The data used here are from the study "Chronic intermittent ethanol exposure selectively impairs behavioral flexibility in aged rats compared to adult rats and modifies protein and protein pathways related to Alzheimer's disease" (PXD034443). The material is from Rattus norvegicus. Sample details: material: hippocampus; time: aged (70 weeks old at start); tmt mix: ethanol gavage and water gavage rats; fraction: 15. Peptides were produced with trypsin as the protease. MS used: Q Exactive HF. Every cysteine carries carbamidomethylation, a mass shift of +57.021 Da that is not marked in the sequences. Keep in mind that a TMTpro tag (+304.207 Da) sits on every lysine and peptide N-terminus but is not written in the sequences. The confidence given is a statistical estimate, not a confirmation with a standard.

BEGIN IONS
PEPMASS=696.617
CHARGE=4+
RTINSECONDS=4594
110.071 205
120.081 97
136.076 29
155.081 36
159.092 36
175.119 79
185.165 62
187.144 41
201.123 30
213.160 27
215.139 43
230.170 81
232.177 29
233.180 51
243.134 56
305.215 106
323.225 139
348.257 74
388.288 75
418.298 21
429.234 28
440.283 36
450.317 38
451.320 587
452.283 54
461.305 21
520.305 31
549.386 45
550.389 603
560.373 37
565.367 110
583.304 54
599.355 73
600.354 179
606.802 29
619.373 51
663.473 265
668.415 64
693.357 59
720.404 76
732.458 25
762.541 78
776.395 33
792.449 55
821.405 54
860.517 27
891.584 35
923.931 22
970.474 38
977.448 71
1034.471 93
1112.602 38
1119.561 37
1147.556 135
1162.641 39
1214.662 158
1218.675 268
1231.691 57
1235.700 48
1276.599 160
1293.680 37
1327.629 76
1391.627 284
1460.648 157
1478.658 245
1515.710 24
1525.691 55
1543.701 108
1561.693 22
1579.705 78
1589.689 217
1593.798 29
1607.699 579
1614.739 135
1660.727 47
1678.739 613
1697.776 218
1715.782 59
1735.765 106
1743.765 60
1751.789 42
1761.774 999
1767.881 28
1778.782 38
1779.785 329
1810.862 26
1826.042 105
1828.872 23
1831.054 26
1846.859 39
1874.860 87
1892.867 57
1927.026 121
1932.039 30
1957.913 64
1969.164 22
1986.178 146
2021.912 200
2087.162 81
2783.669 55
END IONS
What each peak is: 110.071 H immonium; 185.165 internal-VI-CO; 187.144 internal-TL-CO; 213.160 internal-VI; 215.139 internal-TL; 243.134 internal-IE; 305.215 intact tag; 451.320 y1+; 550.389 y2+; 663.473 y3+; 693.357 b3+; 762.541 y4+; 776.395 b4-CH4SO+; 891.584 y5+; 970.474 b6-CH4SO+; 977.448 b5+; 1034.471 b6+; 1119.561 a7+; 1147.556 b7+; 1276.599 b8+; 1327.629 b9-CH4SO+; 1391.627 b9+; 1460.648 b10-H2O+; 1478.658 b10+; 1543.701 b11-CH4SO+; 1579.705 a11+; 1589.689 b11-H2O+; 1607.699 b11+; 1614.739 b12-CH4SO+; 1660.727 b12-H2O+; 1678.739 b12+; 1715.782 b13-CH4SO+; 1751.789 a13+; 1761.774 b13-H2O+; 1779.785 b13+; 1828.872 b14-CH4SO+; 1874.860 b14-H2O+; 1892.867 b14+; 1927.026 y15-NH3+; 1957.913 b15-CH4SO+; 2021.912 b15+
Match: CEVM[+15.9949]HGIEDSEATLEVIVK, high
Modifications: oxidation on M4
Chemical formula: C107[13C]14H201N25[15N]4O40S2
Monoisotopic mass: 2782.4378 Da
Explained intensity: 67%
Bonds covered: 15 of 18
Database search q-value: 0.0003
Observed mass: 2782.439 Da